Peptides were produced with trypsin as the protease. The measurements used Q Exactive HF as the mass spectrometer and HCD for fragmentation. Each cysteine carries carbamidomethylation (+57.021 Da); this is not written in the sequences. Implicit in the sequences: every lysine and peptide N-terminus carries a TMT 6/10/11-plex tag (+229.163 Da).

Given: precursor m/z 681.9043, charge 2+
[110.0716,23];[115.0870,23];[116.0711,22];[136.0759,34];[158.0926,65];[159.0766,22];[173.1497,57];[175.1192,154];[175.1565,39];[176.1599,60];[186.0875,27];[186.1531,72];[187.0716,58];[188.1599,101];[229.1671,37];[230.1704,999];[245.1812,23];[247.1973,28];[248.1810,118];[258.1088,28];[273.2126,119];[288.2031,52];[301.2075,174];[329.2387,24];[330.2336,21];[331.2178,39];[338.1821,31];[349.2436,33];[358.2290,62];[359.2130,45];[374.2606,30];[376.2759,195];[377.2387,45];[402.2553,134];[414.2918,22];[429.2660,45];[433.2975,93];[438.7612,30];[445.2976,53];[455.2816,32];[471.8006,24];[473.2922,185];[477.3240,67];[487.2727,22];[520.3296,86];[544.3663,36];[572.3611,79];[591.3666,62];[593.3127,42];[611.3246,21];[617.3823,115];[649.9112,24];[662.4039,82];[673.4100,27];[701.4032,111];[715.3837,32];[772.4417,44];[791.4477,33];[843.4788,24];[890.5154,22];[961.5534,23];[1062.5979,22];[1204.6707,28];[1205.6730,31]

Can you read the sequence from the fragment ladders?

The precursor ion (m/z 681.9043, charge 2+) has a neutral mass of 1361.794 Da.

y ladder from the C-terminus, baseline water + proton = 19.018:
y1 376.2759: +357.2581 = K(+229.16)
y2 433.2975: +57.0216 = G
y3 520.3296: +87.0321 = S
y4 591.3666: +71.0370 = A
y5 662.4039: +71.0373 = A
y6 791.4477: +129.0438 = E
y7 890.5154: +99.0677 = V
y8 961.5534: +71.0380 = A
y9 1062.5979: +101.0445 = T
Difference between MH+ and the last y ion: 300.20 = A with the terminal +229.16

Take a proton (1.007) as the start and read the b series from the N-terminus:
b1 301.2075: +300.2002 = A with the terminal +229.16
b2 402.2553: +101.0478 = T
b3 473.2922: +71.0369 = A
b4 572.3611: +99.0689 = V
b5 701.4032: +129.0421 = E
b6 772.4417: +71.0385 = A
b7 843.4788: +71.0371 = A
From the final b ion to the full peptide (MH+, water subtracted): 501.31 = an unresolved gap

Sequence matched: ATAVEAASGK (theoretical mass 1361.792 Da).

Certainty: 99%
Fragment annotation:
- tag ion, 230.17
- a1, 273.21
- b1, 301.21
- a2, 374.26
- y1, 376.28
- b2, 402.26
- y2, 433.30
- a3, 445.30
- b3-H2O, 455.28
- b3, 473.29
- y3, 520.33
- a4, 544.37
- b4, 572.36
- y4, 591.37
- y5, 662.40
- a5, 673.41
- b5, 701.40
- b6, 772.44
- y6, 791.45
- b7, 843.48
- y7, 890.52
- y8, 961.55
- y9, 1062.60